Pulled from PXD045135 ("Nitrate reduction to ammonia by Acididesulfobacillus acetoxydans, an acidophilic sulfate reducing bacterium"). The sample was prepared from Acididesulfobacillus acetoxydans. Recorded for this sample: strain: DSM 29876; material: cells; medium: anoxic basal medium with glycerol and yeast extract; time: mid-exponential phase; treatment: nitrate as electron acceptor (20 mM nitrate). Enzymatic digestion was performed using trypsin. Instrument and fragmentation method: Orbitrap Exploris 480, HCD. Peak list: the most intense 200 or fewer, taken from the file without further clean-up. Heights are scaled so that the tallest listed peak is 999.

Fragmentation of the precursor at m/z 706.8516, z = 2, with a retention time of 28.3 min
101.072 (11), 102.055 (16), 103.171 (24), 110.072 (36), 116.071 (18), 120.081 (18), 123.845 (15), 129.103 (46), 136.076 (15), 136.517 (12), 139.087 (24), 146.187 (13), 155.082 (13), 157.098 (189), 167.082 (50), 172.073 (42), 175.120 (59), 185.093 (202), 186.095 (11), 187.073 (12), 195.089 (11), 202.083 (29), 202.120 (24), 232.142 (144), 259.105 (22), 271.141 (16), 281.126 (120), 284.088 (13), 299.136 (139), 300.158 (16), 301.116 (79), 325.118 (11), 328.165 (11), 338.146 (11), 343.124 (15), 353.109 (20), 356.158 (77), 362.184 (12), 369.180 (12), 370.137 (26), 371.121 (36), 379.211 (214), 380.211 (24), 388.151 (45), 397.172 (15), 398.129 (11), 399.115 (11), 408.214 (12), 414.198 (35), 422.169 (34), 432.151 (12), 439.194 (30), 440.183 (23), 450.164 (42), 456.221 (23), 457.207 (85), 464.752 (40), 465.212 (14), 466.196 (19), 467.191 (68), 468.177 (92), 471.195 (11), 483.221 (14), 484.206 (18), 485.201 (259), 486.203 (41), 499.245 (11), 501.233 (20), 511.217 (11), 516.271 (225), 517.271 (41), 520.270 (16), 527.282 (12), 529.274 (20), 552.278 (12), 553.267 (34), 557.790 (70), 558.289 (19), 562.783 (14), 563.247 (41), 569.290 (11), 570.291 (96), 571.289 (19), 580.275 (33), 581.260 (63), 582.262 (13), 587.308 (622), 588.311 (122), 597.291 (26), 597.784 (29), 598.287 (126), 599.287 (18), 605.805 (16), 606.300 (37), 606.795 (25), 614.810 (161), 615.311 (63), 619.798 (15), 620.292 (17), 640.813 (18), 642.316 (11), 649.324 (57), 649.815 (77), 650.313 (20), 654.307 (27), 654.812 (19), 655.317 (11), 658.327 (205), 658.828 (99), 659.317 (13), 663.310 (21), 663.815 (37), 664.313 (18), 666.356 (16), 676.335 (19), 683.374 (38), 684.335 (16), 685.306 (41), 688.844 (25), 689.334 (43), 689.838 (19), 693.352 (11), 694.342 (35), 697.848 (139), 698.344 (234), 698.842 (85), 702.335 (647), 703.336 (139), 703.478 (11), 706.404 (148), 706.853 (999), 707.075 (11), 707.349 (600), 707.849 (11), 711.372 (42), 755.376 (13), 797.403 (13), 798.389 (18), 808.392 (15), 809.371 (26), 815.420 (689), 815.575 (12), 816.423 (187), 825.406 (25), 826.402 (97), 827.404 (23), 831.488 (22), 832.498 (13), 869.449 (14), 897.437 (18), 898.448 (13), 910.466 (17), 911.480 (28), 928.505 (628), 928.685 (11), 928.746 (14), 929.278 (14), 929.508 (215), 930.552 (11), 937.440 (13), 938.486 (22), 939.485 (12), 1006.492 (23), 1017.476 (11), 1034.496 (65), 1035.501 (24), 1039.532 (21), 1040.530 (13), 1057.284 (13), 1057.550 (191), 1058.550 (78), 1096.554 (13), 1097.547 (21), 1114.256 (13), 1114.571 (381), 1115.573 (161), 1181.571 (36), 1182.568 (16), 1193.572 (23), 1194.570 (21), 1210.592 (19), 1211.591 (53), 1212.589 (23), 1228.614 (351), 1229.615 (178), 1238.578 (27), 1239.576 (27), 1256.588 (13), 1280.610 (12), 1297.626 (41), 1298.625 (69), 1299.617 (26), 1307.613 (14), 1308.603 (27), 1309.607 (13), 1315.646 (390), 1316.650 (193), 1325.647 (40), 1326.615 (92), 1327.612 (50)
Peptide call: PSNGELLDAHFGR - 0.99
Share of listed intensity explained: 84% | Backbone bonds with an ion: 12 of 12 | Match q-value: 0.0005 | Source protein: Dinitrogenase iron-molybdenum cofactor (DEACI_1028, A0A8S0Y279) | Residues: 9-21 | Measured neutral mass: 1411.689 Da | Specificity: one end was not made by the enzyme | Order not shown by the fragments: none
Ion assignments: imm E 102.055 | imm H 110.072 | imm F 120.081 | a(2) 157.098 | b(2)-H2O 167.082 | int(NG) 172.073 | y(1) 175.120 | b(2) 185.093 | b(2) iso1 186.095 | int(GE) 187.073 | int(SN) 202.083 | y(2) 232.142 | int(SNG) 259.105 | a(3) 271.141 | b(3)-H2O 281.126 | b(3) 299.136 | int(GEL) 300.158 | int(NGE) 301.116 | a(4) 328.165 | b(4)-H2O 338.146 | b(4) 356.158 | y(3)-NH3 362.184 | y(3) 379.211 | int(SNGE) 388.151 | y(7) 2+ 408.214 | int(NGEL) 414.198 | a(5) 457.207 | y(8) 2+ 464.752 | b(5)-H2O 467.191 | b(5)-NH3 468.177 | b(5) 485.201 | b(5) iso1 486.203 | y(4)-NH3 499.245 | y(4) 516.271 | y(4) iso1 517.271 | y(9)-H2O 2+ 520.270 | y(9) 2+ 529.274 | y(10) 2+ 557.790 | y(10) 2+ iso1 558.289 | a(6) 570.291 | a(6) iso1 571.289 | b(6)-H2O 580.275 | b(6)-NH3 581.260 | b(6)-NH3 iso1 582.262 | y(5) 587.308 | y(5) iso1 588.311 | b(6) 598.287 | b(6) iso1 599.287 | y(11)-H2O 2+ 605.805 | y(11)-NH3 2+ 606.300 | y(11) 2+ 614.810 | y(11) 2+ iso1 615.311 | b(12) 2+ 619.798 | y(12)-H2O 2+ 649.324 | y(12)-NH3 2+ 649.815 | y(12)-NH3 2+ iso1 650.313 | y(12) 2+ 658.327 | y(12) 2+ iso1 658.828 | a(7) 683.374 | y(6)-NH3 685.306 | b(7)-NH3 694.342 | parent-H2O 2+ 697.848 | parent-NH3 2+ 698.344 | parent-NH3 2+ iso1 698.842 | y(6) 702.335 | y(6) iso1 703.336 | parent 2+ 706.853 | parent 2+ iso1 707.349 | parent 2+ iso2 707.849 | b(7) 711.372 | y(7)-H2O 797.403 | y(7)-NH3 798.389 | b(8)-H2O 808.392 | b(8)-NH3 809.371 | y(7) 815.420 | y(7) iso1 816.423 | b(8) 826.402 | b(8) iso1 827.404 | b(9) 897.437 | y(8)-NH3 911.480 | y(8) 928.505 | b(10)-NH3 1017.476 | b(10) 1034.496 | b(10) iso1 1035.501 | y(9)-H2O 1039.532 | y(9)-H2O iso1 1040.530 | y(9) 1057.550 | y(9) iso1 1058.550 | y(10)-H2O 1096.554 | y(10)-NH3 1097.547 | y(10) 1114.571 | y(10) iso1 1115.573 | b(11) 1181.571 | b(11) iso1 1182.568 | a(12) 1210.592 | y(11)-NH3 1211.591 | y(11)-NH3 iso1 1212.589 | y(11) 1228.614 | y(11) iso1 1229.615 | b(12) 1238.578 | b(12) iso1 1239.576 | y(12)-H2O 1297.626 | y(12)-NH3 1298.625 | y(12) 1315.646 | y(12) iso1 1316.650